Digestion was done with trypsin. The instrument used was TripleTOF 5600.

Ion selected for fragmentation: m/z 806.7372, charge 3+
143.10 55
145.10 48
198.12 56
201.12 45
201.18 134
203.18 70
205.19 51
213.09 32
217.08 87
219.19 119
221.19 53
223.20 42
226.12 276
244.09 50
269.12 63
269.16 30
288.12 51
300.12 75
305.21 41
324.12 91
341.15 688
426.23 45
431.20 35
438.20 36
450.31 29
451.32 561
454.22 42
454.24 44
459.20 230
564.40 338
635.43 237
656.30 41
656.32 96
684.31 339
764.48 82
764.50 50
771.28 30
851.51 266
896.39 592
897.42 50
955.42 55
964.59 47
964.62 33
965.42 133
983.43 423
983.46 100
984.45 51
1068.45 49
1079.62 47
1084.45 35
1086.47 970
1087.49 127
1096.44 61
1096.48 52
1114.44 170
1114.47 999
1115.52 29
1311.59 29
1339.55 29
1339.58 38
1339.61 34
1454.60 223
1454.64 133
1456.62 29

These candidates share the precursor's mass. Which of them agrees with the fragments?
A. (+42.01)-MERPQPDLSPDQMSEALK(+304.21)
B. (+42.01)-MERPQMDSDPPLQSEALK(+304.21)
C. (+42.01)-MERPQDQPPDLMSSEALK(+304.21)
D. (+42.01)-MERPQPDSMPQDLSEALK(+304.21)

D. The b and y ions that match come to 9 for A, 8 for B, 8 for C and 15 for D.

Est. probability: 0.99
Annotated peaks: internal PQ-28 = 198.12; internal LS = 201.12; internal PD = 213.09; internal SE = 217.08; internal PQ = 226.12; internal QD = 244.09; internal SEA = 288.12; internal PDS = 300.12; whole tag = 305.21; internal QPD = 341.15; a3 = 431.20; internal PQPD = 438.20; y1 = 451.32; b3 = 459.20; y2 = 564.40; y3 = 635.43; b5 = 684.31; y4 = 764.48; y5 = 851.51; b7 = 896.39; y6 = 964.59; b8-18 = 965.42; b8 = 983.43; b17^2+ = 984.45; y7 = 1079.62; a9 = 1086.47; b9-18 = 1096.44; b9 = 1114.47; b11 = 1339.58; b12 = 1454.60